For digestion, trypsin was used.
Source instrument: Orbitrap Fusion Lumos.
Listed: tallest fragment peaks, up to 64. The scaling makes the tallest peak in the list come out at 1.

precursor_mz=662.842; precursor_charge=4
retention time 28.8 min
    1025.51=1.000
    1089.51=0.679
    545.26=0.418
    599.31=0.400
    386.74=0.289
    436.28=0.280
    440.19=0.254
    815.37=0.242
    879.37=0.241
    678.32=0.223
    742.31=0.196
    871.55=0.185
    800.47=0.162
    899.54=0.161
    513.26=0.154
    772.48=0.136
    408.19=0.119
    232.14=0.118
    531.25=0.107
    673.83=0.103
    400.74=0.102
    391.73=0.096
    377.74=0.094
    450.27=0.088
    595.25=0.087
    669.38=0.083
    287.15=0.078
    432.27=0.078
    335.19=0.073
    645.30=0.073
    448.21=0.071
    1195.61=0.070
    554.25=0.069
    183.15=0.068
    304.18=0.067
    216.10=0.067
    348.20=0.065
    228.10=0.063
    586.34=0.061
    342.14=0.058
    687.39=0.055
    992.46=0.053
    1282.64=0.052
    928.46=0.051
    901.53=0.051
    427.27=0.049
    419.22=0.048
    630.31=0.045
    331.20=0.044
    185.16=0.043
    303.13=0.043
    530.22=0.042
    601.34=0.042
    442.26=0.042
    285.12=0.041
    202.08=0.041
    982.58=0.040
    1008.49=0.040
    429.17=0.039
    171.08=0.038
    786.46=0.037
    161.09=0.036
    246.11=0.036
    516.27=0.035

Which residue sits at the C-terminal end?
Arginine (R)

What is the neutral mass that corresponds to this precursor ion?
2647.339 Da, i.e. (m/z − 1.00728) × 4.

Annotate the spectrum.
internal SN 202.08, y4-NH3++ 216.10, internal TSG-H2O 228.10, y2 232.14, internal TSG 246.11, internal TSN-H2O 285.12, b2-NH3 287.15, internal TSN 303.13, b2 304.18, b6-H2O++ 335.19, internal PIH 348.20, b7-H2O++ 391.73, b7++ 400.74, y7-CH4SO++ 408.19, b3 432.27, y7++ 440.19, y4 448.21, b8++ 450.27, y9-CH4SO++ 513.26, y5-CH4SO 531.25, y9++ 545.26, b5 586.34, y5 595.25, b11++ 601.34, y11++ 630.31, b6-H2O 669.38, y12++ 673.83, y6-CH4SO 678.32, b6 687.39, y6 742.31, a7 772.48, b7 800.47, y7-CH4SO 815.37, a8 871.55, y7 879.37, b8 899.54, y8-CH4SO 928.46, b9-H2O 982.58, y8 992.46, y9-CH4SO 1025.51, y9 1089.51, y11-CH4SO 1195.61, y12-CH4SO 1282.64

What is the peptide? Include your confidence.
FRKPGTLVTSNTSGIPIHFM[Oxidation]SEGR [99%]

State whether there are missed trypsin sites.
Missed cleavages: 1; C-terminal to R2.

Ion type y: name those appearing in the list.
y2, y4, y5, y6, y7, y8, y9, y11 and y12.